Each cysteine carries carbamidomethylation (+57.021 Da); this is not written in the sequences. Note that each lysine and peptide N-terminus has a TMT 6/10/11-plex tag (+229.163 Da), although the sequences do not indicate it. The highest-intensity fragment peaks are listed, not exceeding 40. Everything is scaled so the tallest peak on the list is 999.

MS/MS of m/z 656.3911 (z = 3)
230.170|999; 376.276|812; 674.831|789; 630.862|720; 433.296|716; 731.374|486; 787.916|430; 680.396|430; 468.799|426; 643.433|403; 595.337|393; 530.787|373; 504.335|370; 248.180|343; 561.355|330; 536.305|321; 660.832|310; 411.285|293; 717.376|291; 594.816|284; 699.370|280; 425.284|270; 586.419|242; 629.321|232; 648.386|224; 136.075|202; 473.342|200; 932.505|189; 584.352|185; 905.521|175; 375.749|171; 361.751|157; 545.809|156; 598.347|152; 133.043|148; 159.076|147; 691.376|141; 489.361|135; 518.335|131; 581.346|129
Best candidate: KYVSVCEGPLK
Match probability: 99%
Error: -0.8 ppm
Share of listed intensity explained: 32%
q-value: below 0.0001
Assignments: 230.170: tag ion | 376.276: y1 | 468.799: b4++ | 643.433: y4 | 425.284: b3++ | 136.075: imm. Y | 932.505: y6 | 375.749: b2++ | 598.347: b6++ | 133.043: imm. C(cam) | 691.376: b8++ | 489.361: y2 | 518.335: b5++

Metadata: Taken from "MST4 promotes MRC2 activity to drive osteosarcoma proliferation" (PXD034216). Organism of origin: Homo sapiens. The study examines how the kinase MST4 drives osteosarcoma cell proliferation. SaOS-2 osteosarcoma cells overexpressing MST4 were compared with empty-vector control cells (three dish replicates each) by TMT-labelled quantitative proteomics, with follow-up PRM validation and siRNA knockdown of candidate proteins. Sample details: strain: SaOS-2; material: osteosarcoma cells; tmt mix: MST4 overexpression and empty vector control, three replicates each. Protease used: trypsin. Recorded with HCD fragmentation (instrument: Orbitrap Fusion).